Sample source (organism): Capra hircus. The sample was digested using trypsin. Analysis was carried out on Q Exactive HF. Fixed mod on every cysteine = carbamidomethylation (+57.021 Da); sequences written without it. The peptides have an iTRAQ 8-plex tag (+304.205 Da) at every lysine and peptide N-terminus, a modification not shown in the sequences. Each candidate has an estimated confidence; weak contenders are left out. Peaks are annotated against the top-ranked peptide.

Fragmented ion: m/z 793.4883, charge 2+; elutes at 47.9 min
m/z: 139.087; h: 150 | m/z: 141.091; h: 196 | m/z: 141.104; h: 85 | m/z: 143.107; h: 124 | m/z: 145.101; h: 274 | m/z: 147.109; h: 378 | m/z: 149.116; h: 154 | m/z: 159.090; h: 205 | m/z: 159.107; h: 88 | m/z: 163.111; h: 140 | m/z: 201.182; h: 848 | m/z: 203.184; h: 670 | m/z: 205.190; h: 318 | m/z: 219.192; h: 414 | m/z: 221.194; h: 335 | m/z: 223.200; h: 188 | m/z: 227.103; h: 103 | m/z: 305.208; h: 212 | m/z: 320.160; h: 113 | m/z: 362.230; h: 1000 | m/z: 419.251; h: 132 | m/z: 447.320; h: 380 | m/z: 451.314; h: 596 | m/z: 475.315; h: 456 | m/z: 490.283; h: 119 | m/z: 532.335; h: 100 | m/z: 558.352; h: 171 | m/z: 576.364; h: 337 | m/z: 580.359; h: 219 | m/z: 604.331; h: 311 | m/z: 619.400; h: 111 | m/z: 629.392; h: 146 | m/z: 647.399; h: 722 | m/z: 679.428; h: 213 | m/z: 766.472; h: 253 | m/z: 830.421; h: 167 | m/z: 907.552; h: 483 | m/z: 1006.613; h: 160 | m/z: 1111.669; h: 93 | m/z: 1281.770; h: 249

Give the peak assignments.
mz,ion
451.314,y1 +K
580.359,y2 +E
679.428,y3 +V
1111.669,y7
362.230,b1 +G
475.315,b2 +I
576.364,b3 +T
647.399,b4 +A
907.552,b6 +FI
1006.613,b7 +V
558.352,b3-H2O
629.392,b4-H2O
447.320,a2
619.400,a4
320.160,int(TAF)
305.208,tag ion

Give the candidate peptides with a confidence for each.
GITAFIVEK [0.99]

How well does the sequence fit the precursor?
A theoretical m/z of 793.4923 puts the error at -5.0 ppm.

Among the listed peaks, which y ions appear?
y1, y2, y3 and y7.

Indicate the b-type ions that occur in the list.
b1, b2, b3, b4, b6 and b7.

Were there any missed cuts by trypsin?
No missed cleavages.